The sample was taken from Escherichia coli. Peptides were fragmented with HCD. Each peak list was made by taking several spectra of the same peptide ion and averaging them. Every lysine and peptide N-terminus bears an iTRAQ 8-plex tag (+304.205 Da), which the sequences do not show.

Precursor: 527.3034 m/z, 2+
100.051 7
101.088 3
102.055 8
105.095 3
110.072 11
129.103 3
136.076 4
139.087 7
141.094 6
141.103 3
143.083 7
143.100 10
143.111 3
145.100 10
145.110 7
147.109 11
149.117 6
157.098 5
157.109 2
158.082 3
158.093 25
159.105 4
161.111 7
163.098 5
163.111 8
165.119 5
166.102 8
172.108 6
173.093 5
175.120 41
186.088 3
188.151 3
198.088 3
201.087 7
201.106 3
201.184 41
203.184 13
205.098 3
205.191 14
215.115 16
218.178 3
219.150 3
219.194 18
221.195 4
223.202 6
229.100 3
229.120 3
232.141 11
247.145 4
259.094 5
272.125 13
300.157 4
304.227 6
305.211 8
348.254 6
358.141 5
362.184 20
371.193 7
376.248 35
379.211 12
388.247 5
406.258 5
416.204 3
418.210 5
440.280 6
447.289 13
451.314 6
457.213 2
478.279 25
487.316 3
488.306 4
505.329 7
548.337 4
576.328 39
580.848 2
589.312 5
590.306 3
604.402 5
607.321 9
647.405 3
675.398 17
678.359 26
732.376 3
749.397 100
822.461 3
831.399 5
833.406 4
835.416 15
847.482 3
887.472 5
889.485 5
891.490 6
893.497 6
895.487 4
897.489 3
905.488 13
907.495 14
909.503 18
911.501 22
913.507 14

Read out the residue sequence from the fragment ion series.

The neutral mass of the precursor (m/z 527.3034, 2+) is 1052.592 Da.

For the y series, read from the C-terminus and start from water plus a proton (19.018):
y1 175.120: +156.102 = R
y2 232.141: +57.021 = G
y3 379.211: +147.070 = F
y4 478.279: +99.068 = V
y5 607.321: +129.042 = E
y6 678.359: +71.038 = A
Going from the last y ion to the whole peptide (MH+): 375.24 = A with the terminal +304.21

For the b series, read from the N-terminus and start from a proton (1.007):
b1 376.248: +375.241 = A with the terminal +304.21
b2 447.289: +71.041 = A
b3 576.328: +129.039 = E
b4 675.398: +99.070 = V
b5 822.461: +147.063 = F
What is left from the last b ion to MH+ less water: 213.13 = perhaps G + R, or N + V (order unknown)

AAEVFGR matches; calculated mass 1052.592 Da.

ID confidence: 99%
Peak assignments: y1+ 175.120, b3+ 576.328, b1+ 376.248, y6+ 678.359, y1-NH3+ 158.093, y4+ 478.279, y3-NH3+ 362.184, b4+ 675.398, y2-NH3+ 215.115, b2+ 447.289, y3+ 379.211, y2+ 232.141, y5+ 607.321, cleaved tag 305.211, imm E 102.055, a1+ 348.254, y5-H2O+ 589.312, a3+ 548.337, AEV internal 300.157, b5+ 822.461, a4+ 647.405, y5-H2O+ iso1 590.306, y1-H2O+ 157.109